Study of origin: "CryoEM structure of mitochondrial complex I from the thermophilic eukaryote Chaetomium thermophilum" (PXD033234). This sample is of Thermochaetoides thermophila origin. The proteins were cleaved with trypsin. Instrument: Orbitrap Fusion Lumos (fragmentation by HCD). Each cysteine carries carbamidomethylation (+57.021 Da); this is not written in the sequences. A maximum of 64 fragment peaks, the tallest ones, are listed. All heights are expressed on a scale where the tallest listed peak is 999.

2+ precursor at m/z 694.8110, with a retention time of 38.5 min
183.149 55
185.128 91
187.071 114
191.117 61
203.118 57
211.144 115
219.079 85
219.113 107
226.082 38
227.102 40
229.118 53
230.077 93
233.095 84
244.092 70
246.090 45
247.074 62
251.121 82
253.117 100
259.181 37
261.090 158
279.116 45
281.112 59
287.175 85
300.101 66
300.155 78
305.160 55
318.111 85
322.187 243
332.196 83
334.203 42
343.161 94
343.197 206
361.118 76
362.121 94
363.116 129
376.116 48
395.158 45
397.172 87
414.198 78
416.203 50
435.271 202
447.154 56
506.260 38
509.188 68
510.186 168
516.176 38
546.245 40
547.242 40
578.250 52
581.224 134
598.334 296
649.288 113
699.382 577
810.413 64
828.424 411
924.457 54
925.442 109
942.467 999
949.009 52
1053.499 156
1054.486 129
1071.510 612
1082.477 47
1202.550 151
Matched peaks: {"322.187": "y2", "435.271": "y3", "598.334": "y4", "699.382": "y5", "828.424": "y6", "942.467": "y7", "1071.510": "y8", "1202.550": "y9", "187.071": "b2", "318.111": "b3", "447.154": "b4", "305.160": "y2-17", "810.413": "y6-18", "924.457": "y7-18", "925.442": "y7-17", "1053.499": "y8-18", "1054.486": "y8-17", "300.101": "b3-18", "219.079": "int DM-28", "226.082": "int EN-18", "233.095": "int ME-28", "244.092": "int EN", "247.074": "int DM", "261.090": "int ME", "376.116": "int DME"}
Proposed sequence: ADMENETYLFR [99%]
PTMs: none | Formula: C60H89N15O21S | Calculated mass: 1387.6078 Da | Error: -0.3 ppm | Intensity explained: 62% | Protein match: MOZ protein represents a chromatin-associated acetyltransferase (CTHT_0027070, G0S6W1) | Protein's organism: Chaetomium thermophilum | Order taken from the database: A1-D2, F10-R11